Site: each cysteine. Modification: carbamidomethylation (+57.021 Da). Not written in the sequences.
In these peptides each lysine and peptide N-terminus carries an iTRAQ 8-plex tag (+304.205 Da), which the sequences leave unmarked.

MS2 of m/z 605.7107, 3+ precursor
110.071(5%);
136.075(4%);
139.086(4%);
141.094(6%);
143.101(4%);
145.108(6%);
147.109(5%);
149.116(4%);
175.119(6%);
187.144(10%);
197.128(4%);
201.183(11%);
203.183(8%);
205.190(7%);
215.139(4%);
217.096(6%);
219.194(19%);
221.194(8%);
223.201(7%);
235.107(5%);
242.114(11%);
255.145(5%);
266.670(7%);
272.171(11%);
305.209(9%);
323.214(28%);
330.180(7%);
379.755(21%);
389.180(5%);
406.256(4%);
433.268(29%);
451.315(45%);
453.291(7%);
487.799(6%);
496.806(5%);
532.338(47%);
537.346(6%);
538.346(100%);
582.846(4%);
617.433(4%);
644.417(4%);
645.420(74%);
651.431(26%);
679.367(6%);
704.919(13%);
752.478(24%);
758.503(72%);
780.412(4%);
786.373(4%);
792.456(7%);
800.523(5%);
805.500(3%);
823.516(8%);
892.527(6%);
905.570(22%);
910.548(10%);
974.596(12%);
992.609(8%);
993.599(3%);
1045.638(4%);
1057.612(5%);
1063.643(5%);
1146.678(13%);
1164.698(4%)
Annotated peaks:
451.315  y1 +K
538.346  y2 +S
651.431  y3 +L
752.478  y4 +T
823.516  y5 +A
910.548  y6 +S
1057.612  y7 +F
433.268  b1 +Q
532.338  b2 +V
645.420  b3 +L
758.503  b4 +L
905.570  b5 +F
992.609  b6 +S
1063.643  b7 +A
1164.698  b8 +T
805.500  y5-H2O
892.527  y6-H2O
974.596  b6-H2O
1045.638  b7-H2O
1146.678  b8-H2O
617.433  a3
187.144  TL-CO internal
197.128  TL-H2O internal
215.139  TL internal
217.096  FS-H2O internal
235.107  FS internal
305.209  tag ion
Hits:
1. QVLLFSATLSK | firm, 99%
Modifications: only the fixed ones
Calculated monoisotopic mass: 1814.1127 Da
Precursor error: -1.3 ppm
Explained intensity: 67%
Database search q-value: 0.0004
From protein: RNA helicase (helicase_5, B7GEM2)
Location: 225-235
Organism: Phaeodactylum tricornutum

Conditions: Source organism: Phaeodactylum tricornutum. Sample conditions: material: cells. The proteins underwent trypsin digestion. For these measurements the instrument was LTQ Orbitrap Velos.